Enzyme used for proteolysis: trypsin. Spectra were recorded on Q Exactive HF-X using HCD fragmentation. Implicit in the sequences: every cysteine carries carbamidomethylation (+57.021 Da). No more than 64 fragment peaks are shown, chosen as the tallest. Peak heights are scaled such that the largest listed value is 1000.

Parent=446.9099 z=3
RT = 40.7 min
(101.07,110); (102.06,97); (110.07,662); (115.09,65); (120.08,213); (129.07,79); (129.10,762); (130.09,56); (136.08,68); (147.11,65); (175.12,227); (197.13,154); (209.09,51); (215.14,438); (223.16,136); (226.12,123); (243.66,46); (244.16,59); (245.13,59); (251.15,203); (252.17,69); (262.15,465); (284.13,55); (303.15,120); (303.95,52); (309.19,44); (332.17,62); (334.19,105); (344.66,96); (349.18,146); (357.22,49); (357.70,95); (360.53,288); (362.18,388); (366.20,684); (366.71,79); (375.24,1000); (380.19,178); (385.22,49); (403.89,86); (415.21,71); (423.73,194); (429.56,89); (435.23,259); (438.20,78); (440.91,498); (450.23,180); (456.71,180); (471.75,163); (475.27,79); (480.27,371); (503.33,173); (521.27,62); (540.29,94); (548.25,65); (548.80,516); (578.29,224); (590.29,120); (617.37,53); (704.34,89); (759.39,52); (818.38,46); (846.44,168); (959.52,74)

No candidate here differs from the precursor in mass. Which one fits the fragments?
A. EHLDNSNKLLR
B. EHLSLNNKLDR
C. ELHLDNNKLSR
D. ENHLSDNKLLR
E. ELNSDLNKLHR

Selected: C, ELHLDNNKLSR. b and y ions matched to peaks: 4 for A, 4 for B, 13 for C, 1 for D and 2 for E.

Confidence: very high
Fragment matches: a1 102.06; immonium H 110.07; y1 175.12; a2 215.14; int(LH-CO) 223.16; y4-NH3(2+) 243.66; y2-NH3 245.13; int(LH) 251.15; y4(2+) 252.17; y2 262.15; y5(2+) 309.19; y3-H2O 357.22; y6-NH3(2+) 357.70; b3-H2O 362.18; y9(3+) 366.20; y3 375.24; b3 380.19; y10(3+) 403.89; y7-NH3(2+) 415.21; y7(2+) 423.73; precursor-H2O(3+) 440.91; y8-NH3(2+) 471.75; b4-H2O 475.27; y8(2+) 480.27; y4 503.33; y9-NH3(2+) 540.29; y9(2+) 548.80; b5-H2O 590.29; y5 617.37; b6-H2O 704.34; b7-H2O 818.38; y7 846.44; y8 959.52